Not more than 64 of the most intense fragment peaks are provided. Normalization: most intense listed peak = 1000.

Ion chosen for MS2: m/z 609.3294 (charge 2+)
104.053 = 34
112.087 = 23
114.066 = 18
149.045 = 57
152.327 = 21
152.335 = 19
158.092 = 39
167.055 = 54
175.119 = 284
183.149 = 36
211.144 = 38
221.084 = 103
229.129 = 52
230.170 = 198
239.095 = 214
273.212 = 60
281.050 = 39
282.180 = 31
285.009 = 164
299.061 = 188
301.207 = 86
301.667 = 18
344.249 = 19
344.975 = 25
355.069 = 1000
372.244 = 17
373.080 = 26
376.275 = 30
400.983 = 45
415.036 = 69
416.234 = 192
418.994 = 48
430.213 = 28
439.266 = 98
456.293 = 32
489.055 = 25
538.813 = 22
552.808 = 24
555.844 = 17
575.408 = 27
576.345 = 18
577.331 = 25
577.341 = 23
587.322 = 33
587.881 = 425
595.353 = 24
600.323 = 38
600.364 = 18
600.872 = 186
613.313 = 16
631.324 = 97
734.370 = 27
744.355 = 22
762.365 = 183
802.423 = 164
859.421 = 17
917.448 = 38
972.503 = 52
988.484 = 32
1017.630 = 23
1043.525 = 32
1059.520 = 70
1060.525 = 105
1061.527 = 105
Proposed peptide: [TMT6plex]-ADGGTMPLAR, 0.99
Modified residues: a TMT 6/10/11-plex tag on the N-terminus | Theoretical neutral mass: 1216.6437 Da | Mass error: +0.5 ppm | Backbone bonds with an ion: 7 of 9 | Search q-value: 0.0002 | From protein: Hydantoinase/oxoprolinase family protein (DQK91_07340, A0A6P1ZMB1) | Location: 217-226 | Species: Oceanidesulfovibrio marinus | Residues the ladder does not order: G3-T5
Explained peaks: 104.053 (imm(M)), 112.087 (imm(R-NH3)), 158.092 (y(1)-NH3+), 175.119 (y(1)+), 229.129 (y(2)-NH3+), 230.170 (intact tag), 273.212 (a(1)+), 282.180 (int. PLA), 301.207 (b(1)+), 416.234 (b(2)+), 439.266 (y(4)-NH3+), 456.293 (y(4)+), 600.323 (p-H2O++), 613.313 (b(5)-H2O+), 631.324 (b(5)+), 734.370 (a(6)+), 744.355 (b(6)-H2O+), 762.365 (b(6)+), 802.423 (y(8)+), 859.421 (b(7)+), 917.448 (y(9)+), 972.503 (b(8)+)

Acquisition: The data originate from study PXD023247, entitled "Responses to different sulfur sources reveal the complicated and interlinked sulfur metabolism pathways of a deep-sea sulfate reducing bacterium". Organism of origin: Oceanidesulfovibrio marinus. Experimental condition: run type: fraction series; strain: CS1; material: cells. Enzyme: trypsin. Which instrument and fragmentation? Q Exactive Plus and HCD.